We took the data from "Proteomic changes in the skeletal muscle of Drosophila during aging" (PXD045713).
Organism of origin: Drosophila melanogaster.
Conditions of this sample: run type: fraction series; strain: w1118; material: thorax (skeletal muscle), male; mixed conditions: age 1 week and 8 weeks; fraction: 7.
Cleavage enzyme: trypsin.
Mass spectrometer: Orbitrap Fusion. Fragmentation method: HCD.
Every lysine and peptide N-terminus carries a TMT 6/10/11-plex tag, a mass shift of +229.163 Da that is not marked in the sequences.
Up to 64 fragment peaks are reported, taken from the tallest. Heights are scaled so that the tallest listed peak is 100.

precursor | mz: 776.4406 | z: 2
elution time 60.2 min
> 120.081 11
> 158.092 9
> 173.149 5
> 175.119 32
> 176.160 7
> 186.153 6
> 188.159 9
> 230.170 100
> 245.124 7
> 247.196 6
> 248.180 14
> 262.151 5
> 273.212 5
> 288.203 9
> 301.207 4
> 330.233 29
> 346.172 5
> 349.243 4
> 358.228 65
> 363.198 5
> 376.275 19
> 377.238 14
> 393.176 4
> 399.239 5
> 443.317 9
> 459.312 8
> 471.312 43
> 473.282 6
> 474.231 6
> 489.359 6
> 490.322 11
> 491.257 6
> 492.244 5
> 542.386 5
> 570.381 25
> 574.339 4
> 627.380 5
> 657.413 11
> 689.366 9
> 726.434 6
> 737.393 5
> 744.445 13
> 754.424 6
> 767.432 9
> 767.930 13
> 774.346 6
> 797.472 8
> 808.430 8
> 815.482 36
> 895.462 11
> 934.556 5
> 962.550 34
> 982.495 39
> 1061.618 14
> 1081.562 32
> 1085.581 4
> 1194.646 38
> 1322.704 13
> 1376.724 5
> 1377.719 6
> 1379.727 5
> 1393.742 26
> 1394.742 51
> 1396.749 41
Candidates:
1) QLVSSAFVQTSR: 99%
Molecular formula: C65[13C]4H115N18[15N]O21
Calculated mass: 1550.8619 Da
Precursor error: +3.0 ppm
Intensity explained: 67%
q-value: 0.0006
Residues the ladder does not order: none
Annotation: 120.08 = F immonium, 158.09 = y1-NH3, 175.12 = y1, 230.17 = intact tag, 245.12 = y2-NH3, 262.15 = y2, 330.23 = a1, 346.17 = y3-NH3, 358.23 = b1, 363.20 = y3, 393.18 = internal SSAF, 443.32 = a2, 471.31 = b2, 474.23 = y4-NH3, 491.26 = y4, 542.39 = a3, 570.38 = b3, 657.41 = b4, 726.43 = b5-H2O, 737.39 = y6, 744.45 = b5, 767.43 = precursor-H2O++, 767.93 = precursor-NH3++, 797.47 = b6-H2O, 808.43 = y7, 815.48 = b6, 895.46 = y8, 934.56 = a7, 962.55 = b7, 982.50 = y9, 1061.62 = b8, 1081.56 = y10, 1194.65 = y11